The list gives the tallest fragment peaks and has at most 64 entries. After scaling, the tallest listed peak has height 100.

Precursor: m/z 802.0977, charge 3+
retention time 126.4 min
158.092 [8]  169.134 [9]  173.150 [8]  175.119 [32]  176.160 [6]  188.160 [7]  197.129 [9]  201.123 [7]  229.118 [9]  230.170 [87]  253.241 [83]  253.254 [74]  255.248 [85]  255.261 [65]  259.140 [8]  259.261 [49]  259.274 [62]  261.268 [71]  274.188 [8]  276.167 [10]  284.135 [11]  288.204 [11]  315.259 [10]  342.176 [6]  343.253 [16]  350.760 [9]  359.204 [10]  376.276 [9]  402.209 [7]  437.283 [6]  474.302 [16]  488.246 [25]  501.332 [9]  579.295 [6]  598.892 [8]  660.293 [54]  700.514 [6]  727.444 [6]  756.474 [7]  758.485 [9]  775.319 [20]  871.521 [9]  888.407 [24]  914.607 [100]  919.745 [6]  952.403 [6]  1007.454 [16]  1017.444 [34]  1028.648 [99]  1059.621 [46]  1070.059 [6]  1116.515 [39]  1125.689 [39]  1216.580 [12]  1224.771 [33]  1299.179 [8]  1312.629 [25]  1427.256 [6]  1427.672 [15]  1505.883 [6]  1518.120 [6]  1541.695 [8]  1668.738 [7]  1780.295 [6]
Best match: [TMT6plex]-IK[TMT6plex]VDNPVVELDGDEM[Oxidation]TR (prob. 0.99)
PTMs: a TMT 6/10/11-plex tag on the N-terminus, a TMT 6/10/11-plex tag on K2 and oxidation on M15 | Formula: C97[13C]8H176N24[15N]2O35S | Neutral mass: 2403.271 Da | Residues the ladder does not order: V3-D4, P6-V7, V8-E9, L10-M15
Explained peaks:
mz,ion
158.092,y1-17
175.119,y1
230.170,cleaved tag
259.140,y2-17
276.167,y2
315.259,a1
343.253,b1
350.760,b2(2+)
359.204,y3-64
488.246,y4-64
660.293,y6-64
700.514,b2
775.319,y7-64
888.407,y8-64
914.607,b4
952.403,y8
1017.444,y9-64
1028.648,b5
1116.515,y10-64
1224.771,b7
1312.629,y12-64

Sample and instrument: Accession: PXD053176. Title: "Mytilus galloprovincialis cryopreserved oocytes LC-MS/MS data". The biological material was derived from Mytilus galloprovincialis. Sample conditions: material: oocytes; multiplexed conditions: seawater control, DMSO 1.5 M, ethylene glycol 1.5 M, each cryoprotectant with flash freezing or monitored slow freezing; fraction: 3. The peptides result from digestion with trypsin. Data acquired on LTQ Orbitrap Elite.